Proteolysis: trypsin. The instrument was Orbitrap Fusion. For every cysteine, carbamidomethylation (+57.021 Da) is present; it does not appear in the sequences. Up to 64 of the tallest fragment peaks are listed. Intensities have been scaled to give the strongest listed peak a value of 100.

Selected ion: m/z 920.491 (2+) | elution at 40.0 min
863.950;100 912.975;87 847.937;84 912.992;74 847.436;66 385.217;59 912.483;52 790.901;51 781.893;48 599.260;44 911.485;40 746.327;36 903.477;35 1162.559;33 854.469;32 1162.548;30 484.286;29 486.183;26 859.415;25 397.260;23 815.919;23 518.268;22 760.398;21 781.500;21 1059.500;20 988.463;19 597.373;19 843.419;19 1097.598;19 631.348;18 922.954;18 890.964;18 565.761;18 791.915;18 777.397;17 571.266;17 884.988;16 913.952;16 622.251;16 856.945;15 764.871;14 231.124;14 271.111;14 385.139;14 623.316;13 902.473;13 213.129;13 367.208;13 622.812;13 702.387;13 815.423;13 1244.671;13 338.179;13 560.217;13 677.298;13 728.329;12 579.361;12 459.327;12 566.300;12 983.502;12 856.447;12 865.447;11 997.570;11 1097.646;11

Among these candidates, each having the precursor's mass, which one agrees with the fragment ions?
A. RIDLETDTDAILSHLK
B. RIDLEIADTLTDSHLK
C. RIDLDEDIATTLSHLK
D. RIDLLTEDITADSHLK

(A)
Ion types: b and y; matched: 11 for A, 5 for B, 6 for C and 5 for D.

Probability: 99%
Interpreted peaks: b15²⁺+i at 847.94; b15²⁺ at 847.44; b3 at 385.22; b14²⁺ at 790.90; b14-H2O²⁺ at 781.89; precursor-H2O²⁺ at 911.49; y4 at 484.29; y3 at 397.26; y7 at 781.50; b9 at 1059.50; y5 at 597.37; b7 at 843.42; b10²⁺ at 565.76; y14-NH3²⁺ at 777.40; b3-H2O at 367.21; a7 at 815.42; y5-H2O at 579.36; y9 at 997.57
Probably mixed in: LADTYLMEAEALGGTGAR [z=2] - y6 at 518.27; y8 at 702.39; y10 at 902.47; y12 at 1162.56